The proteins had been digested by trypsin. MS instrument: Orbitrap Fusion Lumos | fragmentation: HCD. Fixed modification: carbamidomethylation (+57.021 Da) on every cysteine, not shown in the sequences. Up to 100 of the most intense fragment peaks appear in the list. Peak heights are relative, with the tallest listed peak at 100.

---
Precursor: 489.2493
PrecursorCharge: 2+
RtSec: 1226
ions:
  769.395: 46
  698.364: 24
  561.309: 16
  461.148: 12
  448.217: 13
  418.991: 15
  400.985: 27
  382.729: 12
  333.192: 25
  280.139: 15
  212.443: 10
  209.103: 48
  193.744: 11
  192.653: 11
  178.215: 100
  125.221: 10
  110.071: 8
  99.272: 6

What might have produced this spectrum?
{"AHAHLDTGR": "99%"}

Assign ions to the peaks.
y3 (333.192); y4 (448.217); y5 (561.309); y6 (698.364); y7 (769.395); b2 (209.103); b3 (280.139); immonium H (110.071)